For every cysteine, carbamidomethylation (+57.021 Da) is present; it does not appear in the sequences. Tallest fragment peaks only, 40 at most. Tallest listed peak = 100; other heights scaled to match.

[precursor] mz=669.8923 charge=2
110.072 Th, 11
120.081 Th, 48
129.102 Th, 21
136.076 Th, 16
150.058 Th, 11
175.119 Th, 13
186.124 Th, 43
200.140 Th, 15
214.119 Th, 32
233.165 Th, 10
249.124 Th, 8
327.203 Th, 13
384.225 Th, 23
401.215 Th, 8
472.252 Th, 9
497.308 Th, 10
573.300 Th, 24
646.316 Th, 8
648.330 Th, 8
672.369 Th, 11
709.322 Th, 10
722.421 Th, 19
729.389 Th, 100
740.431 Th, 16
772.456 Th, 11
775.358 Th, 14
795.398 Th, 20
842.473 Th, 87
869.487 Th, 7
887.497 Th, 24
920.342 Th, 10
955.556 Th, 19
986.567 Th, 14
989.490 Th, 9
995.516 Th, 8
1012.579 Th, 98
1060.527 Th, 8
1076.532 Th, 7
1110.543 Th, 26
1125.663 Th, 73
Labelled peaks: y(1) at 175.119, y(3) at 401.215, y(4) at 472.252, y(5) at 573.300, y(6) at 672.369, y(7) at 729.389, y(8) at 842.473, y(9) at 955.556, y(10) at 1012.579, y(11) at 1125.663, b(2) at 214.119, b(3) at 327.203, b(4) at 384.225, b(5) at 497.308, a(2) at 186.124
Leading candidate: NVLGILGVTAPER
Assignment confidence: confident, 99%
Chemical formula: C59H103N17O18
Calculated monoisotopic mass: 1337.7667 Da
Share of listed intensity explained: 61%
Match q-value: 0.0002
Measured neutral mass: 1337.770 Da

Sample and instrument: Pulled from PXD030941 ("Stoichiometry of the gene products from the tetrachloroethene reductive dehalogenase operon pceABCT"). Enzymatic digestion was performed using trypsin. Acquisition instrument: Orbitrap Exploris 480.